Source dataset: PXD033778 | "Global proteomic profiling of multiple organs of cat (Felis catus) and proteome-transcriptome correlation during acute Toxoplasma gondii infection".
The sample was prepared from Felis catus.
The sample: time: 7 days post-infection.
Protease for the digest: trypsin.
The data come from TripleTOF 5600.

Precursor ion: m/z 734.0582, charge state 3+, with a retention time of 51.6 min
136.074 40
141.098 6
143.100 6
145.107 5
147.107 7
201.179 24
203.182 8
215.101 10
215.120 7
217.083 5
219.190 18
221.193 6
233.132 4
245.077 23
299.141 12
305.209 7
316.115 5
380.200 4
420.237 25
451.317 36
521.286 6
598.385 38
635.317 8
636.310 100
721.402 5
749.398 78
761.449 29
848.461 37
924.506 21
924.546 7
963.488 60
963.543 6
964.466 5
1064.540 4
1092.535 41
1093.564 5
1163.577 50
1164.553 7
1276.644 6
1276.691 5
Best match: (+304.21)-DTDIVDEAIYYFK(+304.21) [near certain]
Modified residues: an iTRAQ 8-plex tag on the N-terminus and an iTRAQ 8-plex tag on K13; Molecular formula: C88[13C]14H154N20[15N]2O31; Error: -1.5 ppm; Bonds covered: 12 of 12; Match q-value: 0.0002; Taxon: Felis catus; Order not shown by the fragments: none
Assignments:
  136.074 imm Y
  215.101 int(VD)
  217.083 int(TD)
  245.077 int(DE)
  305.209 cleaved tag
  316.115 int(DEA)
  420.237 b1
  451.317 y1
  521.286 b2
  598.385 y2
  636.310 b3
  721.402 a4
  749.398 b4
  761.449 y3
  848.461 b5
  924.506 y4
  963.488 b6
  1064.540 a7
  1092.535 b7
  1163.577 b8
  1276.644 b9